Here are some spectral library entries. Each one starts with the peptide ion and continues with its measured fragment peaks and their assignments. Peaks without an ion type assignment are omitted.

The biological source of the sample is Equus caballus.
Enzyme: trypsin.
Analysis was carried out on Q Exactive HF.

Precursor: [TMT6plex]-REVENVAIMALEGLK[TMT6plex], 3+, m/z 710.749
157.133(7) [AI-CO internal]
185.128(5) [AI internal]
203.084(6) [MA internal]
215.139(3) [LE-CO internal]
217.137(3) [IM-CO internal]
230.170(32) [tag ion]
243.134(3) [LE internal]
245.131(4) [IM internal]
316.168(7) [AIM internal]
372.216(5) [b4²⁺]
376.275(46) [y1]
415.240(3) [VAIM internal]
429.237(25) [b5²⁺]
478.771(34) [b6²⁺]
489.359(14) [y2]
514.290(100) [b7²⁺]
546.381(58) [y3]
570.832(61) [b8²⁺]
636.352(29) [b9²⁺]
657.412(8) [y4-H2O]
671.871(18) [b10²⁺]
675.423(40) [y4]
743.425(4) [b4]
788.507(25) [y5]
840.440(5) [b5-NH3]
857.467(11) [b5]
859.544(22) [y6]
928.540(7) [a6]
956.535(6) [b6]
990.585(14) [y7]
999.577(9) [a7]
1010.546(3) [b7-NH3]
1027.573(32) [b7]
1103.668(4) [y8]
1112.661(11) [a8]
1140.656(13) [b8]
1243.703(4) [a9]
1271.696(4) [b9]
1314.740(5) [a10]
1342.734(5) [b10]
1343.736(5) [b10 isotope]
How sure: 99%

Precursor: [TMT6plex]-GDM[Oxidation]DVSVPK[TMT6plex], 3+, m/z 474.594
159.113(11) [VS-CO internal]
169.097(14) [VS-H2O internal]
187.108(14) [VS internal]
230.170(61) [tag ion]
237.168(50) [y2²⁺]
287.191(4) [b1]
374.223(4) [a2]
376.275(89) [y1]
402.218(48) [b2]
485.254(7) [b3-CH4SO]
549.254(28) [b3]
572.396(5) [y3]
600.282(81) [b4-CH4SO]
659.428(15) [y4]
664.280(100) [b4]
699.351(8) [b5-CH4SO]
763.348(12) [b5]
786.382(15) [b6-CH4SO]
832.370(42) [b6-H2O]
850.380(16) [b6]
How sure: 99%

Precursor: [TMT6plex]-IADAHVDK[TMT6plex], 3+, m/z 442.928
110.072(100) [Imm-H]
181.108(4) [AH-CO internal]
209.103(10) [AH internal]
209.139(5) [HV-CO internal]
230.170(30) [tag ion]
237.134(2) [HV internal]
315.259(5) [a1]
343.254(6) [b1]
355.213(6) [y4-H2O²⁺]
364.218(6) [y4²⁺]
369.210(4) [b5²⁺]
376.275(27) [y1]
399.737(1) [y5²⁺]
414.291(5) [b2]
476.257(1) [b7²⁺]
491.302(32) [y2]
529.318(65) [b3]
572.360(6) [y3-H2O]
590.370(25) [y3]
600.355(40) [b4]
709.419(2) [y4-H2O]
727.431(4) [y4]
737.414(3) [b5]
How sure: 99%

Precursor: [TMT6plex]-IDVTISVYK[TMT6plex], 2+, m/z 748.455
136.076(5) [Imm-Y]
230.170(100) [tag ion]
315.259(19) [a1]
343.254(18) [b1]
376.275(34) [y1]
458.281(56) [b2]
529.355(5) [a3]
539.339(27) [y2]
557.349(15) [b3]
630.402(3) [a4]
638.407(9) [y3]
640.386(4) [b4-H2O]
658.397(22) [b4]
725.439(24) [y4]
739.454(4) [prec-H2O²⁺]
743.483(3) [a5]
753.471(4) [b5-H2O]
771.481(13) [b5]
838.524(9) [y5]
840.502(8) [b6-H2O]
858.514(16) [b6]
929.586(3) [a7]
939.571(21) [y6]
957.583(5) [b7]
1038.640(10) [y7]
1120.649(4) [b8]
1153.666(11) [y8]
How sure: 99%